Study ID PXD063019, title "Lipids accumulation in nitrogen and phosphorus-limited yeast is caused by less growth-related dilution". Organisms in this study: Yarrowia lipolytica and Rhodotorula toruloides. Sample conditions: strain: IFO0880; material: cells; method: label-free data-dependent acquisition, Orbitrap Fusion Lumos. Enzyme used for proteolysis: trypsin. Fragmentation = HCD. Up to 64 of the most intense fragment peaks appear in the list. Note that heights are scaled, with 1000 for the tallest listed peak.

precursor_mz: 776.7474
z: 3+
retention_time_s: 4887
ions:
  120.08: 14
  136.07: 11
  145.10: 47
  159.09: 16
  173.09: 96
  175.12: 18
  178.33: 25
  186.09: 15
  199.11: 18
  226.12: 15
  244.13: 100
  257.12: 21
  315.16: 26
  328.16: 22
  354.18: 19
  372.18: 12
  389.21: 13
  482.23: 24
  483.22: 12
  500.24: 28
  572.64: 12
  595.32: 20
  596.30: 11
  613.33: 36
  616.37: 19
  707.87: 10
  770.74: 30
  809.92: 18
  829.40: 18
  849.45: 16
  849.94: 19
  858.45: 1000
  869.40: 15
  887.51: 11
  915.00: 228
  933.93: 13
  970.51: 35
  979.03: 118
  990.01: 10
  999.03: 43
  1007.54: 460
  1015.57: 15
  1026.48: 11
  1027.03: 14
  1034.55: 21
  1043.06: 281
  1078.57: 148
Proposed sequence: TAAAGQIPGFAELVDRDTILNR (firm, 99%)
Modifications: none
Formula: C101H166N30O33
Precursor mass error: -1.3 ppm
Intensity explained: 94%
Observed mass: 2327.220 Da
Order not shown by the fragments: T1-A2, G9-F10, A11-D15, R16-D17, T18-N21
Fragment annotation:
  858.45 y15++
  1007.54 y18++
  1043.06 y19++
  915.00 y16++
  1078.57 y20++
  979.03 y17++
  244.13 b3
  173.09 b2
  145.10 a2
  999.03 y18-NH3++
  613.33 b7
  970.51 y17-NH3++
  770.74 p-H2O+++
  500.24 b6
  315.16 b4
  482.23 b6-H2O
  328.16 int(AAGQ)
  257.12 int(AGQ)
  1034.55 y19-NH3++
  595.32 b7-H2O
  354.18 b5-H2O
  849.94 y15-NH3++
  616.37 y5
  809.92 y14++
  175.12 y1
  849.45 y15-H2O++
  226.12 b3-H2O
  186.09 int(GQ)
  120.08 immonium F
  372.18 b5
  483.22 b6-NH3
  887.51 y7
  596.30 b7-NH3
  707.87 y12++